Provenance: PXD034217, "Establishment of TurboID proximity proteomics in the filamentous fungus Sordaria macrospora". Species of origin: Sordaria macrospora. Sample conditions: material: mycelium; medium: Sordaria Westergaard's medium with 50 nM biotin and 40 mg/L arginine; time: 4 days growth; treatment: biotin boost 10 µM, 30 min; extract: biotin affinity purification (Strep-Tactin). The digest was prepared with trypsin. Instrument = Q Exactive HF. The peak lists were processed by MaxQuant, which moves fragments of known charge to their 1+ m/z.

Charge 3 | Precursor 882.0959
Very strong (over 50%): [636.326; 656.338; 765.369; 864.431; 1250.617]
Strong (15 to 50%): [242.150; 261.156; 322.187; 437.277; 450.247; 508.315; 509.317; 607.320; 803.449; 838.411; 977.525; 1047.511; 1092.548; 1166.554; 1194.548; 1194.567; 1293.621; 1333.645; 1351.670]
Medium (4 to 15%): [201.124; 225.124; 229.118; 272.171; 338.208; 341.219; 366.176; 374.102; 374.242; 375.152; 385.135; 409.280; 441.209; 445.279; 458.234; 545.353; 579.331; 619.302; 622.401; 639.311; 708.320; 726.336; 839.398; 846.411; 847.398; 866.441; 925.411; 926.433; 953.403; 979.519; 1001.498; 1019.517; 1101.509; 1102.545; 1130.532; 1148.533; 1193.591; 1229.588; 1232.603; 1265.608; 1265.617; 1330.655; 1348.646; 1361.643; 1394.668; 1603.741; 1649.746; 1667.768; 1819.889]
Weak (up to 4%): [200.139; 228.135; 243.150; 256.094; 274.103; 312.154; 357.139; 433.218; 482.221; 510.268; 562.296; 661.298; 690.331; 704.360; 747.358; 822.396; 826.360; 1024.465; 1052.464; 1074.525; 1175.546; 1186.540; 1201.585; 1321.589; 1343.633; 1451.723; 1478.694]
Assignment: LQVEHPVS[Formyl]EM[Oxidation]VTGTDLVEWQFR, 0.40; LQVEHPVSEM[Oxidation]VT[Formyl]GTDLVEWQFR, 0.35
Peak annotations for the leading candidate: 200.139 = int(QV-CO); 201.124 = int(VT); 225.124 = b2-NH3; 228.135 = int(QV); 229.118 = int(VE); 242.150 = b2; 256.094 = int(GTD-H2O); 274.103 = int(GTD); 312.154 = int(PVS[Formyl]); 322.187 = y2; 341.219 = b3; 366.176 = int(VEH); 375.152 = int(TGTD); 433.218 = y3-NH3; 450.247 = y3; 607.320 = b5; 619.302 = y4-NH3; 636.326 = y4; 747.358 = y5-H2O; 765.369 = y5; 803.449 = b7; 864.431 = y6; 977.525 = y7; 1019.517 = a9; 1047.511 = b9; 1092.548 = y8; 1166.554 = a10; 1193.591 = y9; 1194.548 = b10; 1232.603 = y10-H2O; 1250.617 = y10; 1265.617 = a11; 1293.621 = b11; 1333.645 = y11-H2O; 1351.670 = y11; 1394.668 = b12; 1649.746 = b15-H2O; 1667.768 = b15